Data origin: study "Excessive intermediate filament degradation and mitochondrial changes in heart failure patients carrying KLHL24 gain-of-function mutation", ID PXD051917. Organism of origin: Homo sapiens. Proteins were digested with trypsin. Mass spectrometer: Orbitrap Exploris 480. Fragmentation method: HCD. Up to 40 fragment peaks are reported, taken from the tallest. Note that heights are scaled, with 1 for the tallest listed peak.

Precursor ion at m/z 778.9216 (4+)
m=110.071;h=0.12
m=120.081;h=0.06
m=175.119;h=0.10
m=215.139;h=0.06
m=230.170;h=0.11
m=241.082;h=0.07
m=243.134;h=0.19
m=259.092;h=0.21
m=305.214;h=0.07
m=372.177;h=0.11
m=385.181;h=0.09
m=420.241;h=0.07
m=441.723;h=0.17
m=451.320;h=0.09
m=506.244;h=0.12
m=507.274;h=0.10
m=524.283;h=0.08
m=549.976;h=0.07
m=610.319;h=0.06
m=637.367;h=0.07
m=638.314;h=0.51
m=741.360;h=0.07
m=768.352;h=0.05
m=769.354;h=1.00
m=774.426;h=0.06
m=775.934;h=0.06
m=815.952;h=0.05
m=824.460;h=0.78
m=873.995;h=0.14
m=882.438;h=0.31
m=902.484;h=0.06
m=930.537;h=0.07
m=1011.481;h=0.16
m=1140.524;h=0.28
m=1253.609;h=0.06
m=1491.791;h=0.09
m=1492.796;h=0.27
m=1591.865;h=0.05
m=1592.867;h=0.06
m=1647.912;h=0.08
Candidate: [TMTpro]-DSMMIEELLVPSK[TMTpro]EQHLTFTR (confidence 0.99)
Chemical formula: C125[13C]14H228N30[15N]4O41S2
Explained intensity: 82%
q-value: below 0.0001
Protein match: Ankyrin-3 (ANK3, Q12955)
Residues: 933-953
Organism: Homo sapiens
Residues the ladder does not order: S12-E14, T18-T20
Annotated peaks:
769.35,b4
824.46,y11^2
638.31,b3
882.44,b5
1140.52,b7
259.09,int(EE)
243.13,int(IE)
1011.48,b6
874.00,y12^2
110.07,imm. H
372.18,int(IEE)
507.27,b2
175.12,y1
1647.91,y11
524.28,y4
637.37,y5
549.98,y11^3
241.08,int(EE-18)
930.54,y13^2
305.21,tag ion
741.36,a4
420.24,b1
774.43,y6
1253.61,b8
215.14,int(LT)
120.08,imm. F
775.93,y10^2
902.48,y7
610.32,a3
815.95,y11-17^2